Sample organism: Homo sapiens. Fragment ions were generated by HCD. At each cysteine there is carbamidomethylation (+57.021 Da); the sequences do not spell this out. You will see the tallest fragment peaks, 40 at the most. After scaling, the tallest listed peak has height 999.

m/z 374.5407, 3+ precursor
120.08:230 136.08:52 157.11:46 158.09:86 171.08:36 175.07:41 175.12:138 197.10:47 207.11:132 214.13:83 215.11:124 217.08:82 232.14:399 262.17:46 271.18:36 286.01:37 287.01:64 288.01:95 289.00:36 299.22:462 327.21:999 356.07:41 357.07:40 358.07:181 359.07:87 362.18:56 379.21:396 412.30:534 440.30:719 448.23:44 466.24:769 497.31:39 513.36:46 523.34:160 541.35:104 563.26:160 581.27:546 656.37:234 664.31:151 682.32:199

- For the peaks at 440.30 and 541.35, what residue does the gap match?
  The residue mass of threonine (T) is 101.05, which matches the gap of 101.05.

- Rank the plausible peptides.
  RGIITDSFGR (very strong, 99%)

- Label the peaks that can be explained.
  327.21 [b3]; 466.24 [y4]; 440.30 [b4]; 581.27 [y5]; 412.30 [a4]; 299.22 [a3]; 232.14 [y2]; 379.21 [y3]; 656.37 [b6]; 120.08 [imm(F)]; 682.32 [y6]; 563.26 [y5-H2O]; 523.34 [b5-H2O]; 664.31 [y6-H2O]; 175.12 [y1]; 215.11 [y2-NH3]; 541.35 [b5]; 158.09 [y1-NH3]; 214.13 [b2]; 217.08 [int(TD)]; 362.18 [y3-NH3]; 197.10 [b2-NH3]; 262.17 [b5-H2O^2]; 157.11 [y1-H2O]; 448.23 [y4-H2O]; 271.18 [b5^2]